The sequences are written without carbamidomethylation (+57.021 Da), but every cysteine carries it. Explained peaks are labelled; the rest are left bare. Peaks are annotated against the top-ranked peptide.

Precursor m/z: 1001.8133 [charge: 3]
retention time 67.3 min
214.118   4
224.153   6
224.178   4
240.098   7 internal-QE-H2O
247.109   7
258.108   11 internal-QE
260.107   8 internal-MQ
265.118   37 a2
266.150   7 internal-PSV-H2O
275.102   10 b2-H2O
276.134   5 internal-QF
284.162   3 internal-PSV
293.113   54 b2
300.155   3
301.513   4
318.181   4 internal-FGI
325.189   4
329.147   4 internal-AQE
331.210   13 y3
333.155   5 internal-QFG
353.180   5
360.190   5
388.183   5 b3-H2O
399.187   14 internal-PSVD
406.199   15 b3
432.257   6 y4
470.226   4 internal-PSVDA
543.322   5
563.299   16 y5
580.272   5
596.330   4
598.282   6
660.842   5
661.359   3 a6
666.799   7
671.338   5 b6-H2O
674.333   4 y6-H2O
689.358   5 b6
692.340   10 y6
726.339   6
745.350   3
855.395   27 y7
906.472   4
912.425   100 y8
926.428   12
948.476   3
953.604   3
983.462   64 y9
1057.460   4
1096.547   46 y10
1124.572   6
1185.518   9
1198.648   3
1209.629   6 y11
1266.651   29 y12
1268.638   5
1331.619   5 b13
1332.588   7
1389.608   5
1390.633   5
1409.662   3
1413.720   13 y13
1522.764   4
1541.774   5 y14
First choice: EYIPSVDAGAQEAMQFGILAGYEMTGVR 99%
Mods: none | Molecular formula: C132H203N33O43S2 | Error: +0.9 ppm | Explained intensity: 78% | Protein match: Elongation factor G (fusA, A0ABY6IAE1) | Position in protein: 551-578 | Species: Streptomyces peucetius | Observed mass: 3002.418 Da | Order taken from the database: E1-Y2, P4-V6, D7-A13, G26-R28

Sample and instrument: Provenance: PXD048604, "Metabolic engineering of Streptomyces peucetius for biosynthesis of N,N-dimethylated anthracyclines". The sample was obtained from Streptomyces peucetius subsp. caesius. Proteolysis was carried out with trypsin. Instrument: Q Exactive HF, HCD.